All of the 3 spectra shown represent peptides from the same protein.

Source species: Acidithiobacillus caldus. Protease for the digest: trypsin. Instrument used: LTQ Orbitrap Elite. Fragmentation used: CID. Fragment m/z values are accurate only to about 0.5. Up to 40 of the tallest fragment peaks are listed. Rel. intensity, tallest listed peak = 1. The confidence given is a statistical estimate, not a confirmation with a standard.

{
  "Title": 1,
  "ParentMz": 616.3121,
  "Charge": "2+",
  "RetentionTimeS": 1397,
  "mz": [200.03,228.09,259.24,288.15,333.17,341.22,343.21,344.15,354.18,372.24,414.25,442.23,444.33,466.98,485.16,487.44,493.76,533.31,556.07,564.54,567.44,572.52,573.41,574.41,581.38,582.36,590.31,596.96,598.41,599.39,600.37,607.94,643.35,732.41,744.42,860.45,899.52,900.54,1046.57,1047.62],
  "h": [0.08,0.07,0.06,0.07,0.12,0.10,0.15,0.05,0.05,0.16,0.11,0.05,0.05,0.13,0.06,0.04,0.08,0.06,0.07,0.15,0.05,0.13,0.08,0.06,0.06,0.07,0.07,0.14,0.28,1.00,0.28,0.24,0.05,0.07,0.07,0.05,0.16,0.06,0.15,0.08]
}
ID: GKGEQAQAEWK
Certainty: 0.99
What each peak is:
y2 333.17
y4 533.31
y6 732.41
y7 860.45
y9 1046.57
b4 372.24
b9 899.52
y3-H2O 444.33
y5-H2O 643.35
b4-H2O 354.18
b9 M+1 900.54
y9 M+1 1047.62

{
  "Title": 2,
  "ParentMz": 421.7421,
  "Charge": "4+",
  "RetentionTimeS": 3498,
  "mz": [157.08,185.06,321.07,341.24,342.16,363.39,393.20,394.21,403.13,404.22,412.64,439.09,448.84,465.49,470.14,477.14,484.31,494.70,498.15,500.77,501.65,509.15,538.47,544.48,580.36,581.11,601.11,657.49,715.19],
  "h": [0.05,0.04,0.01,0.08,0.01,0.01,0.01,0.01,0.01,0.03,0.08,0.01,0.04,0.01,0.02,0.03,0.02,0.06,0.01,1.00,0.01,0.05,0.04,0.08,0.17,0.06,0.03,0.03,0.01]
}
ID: AIADLIAEFRKDPPK
Certainty: 0.99
What each peak is:
y3 341.24
y8^2 509.15
y9^2 544.48
y10^2 601.11
y11^2 657.49
y12^3 477.14
y13^3 500.77
y14^3 538.47
b2 185.06
b12^3 448.84
b6-NH3 580.36
a2 157.08

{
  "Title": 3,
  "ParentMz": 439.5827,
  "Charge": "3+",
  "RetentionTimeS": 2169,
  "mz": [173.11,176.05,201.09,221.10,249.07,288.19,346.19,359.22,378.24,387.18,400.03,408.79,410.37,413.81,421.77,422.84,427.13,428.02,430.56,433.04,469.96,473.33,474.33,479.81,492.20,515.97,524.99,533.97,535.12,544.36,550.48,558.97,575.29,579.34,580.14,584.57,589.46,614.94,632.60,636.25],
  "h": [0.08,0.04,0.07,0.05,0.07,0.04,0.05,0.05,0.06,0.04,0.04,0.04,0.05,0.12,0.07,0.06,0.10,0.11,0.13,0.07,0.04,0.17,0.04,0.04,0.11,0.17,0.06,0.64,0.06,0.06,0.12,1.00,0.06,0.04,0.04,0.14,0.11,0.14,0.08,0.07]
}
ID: TVTRSDLANAIR
Certainty: 0.99
What each peak is:
y2 288.19
y3 359.22
y4 473.33
y5 544.36
y8^2 430.56
y10^2 558.97
b2 201.09
b9^2 479.81
b8-H2O^2 413.81
a2 173.11
y4 M+1 474.33

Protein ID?
Transketolase (BAE27_14770, A0A1E7YWH2).

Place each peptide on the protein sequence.
TVTRSDLANAIR (2-13), GKGEQAQAEWK (299-309), AIADLIAEFRKDPPK (341-355).

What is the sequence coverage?
They cover 38 of 665 residues (6%).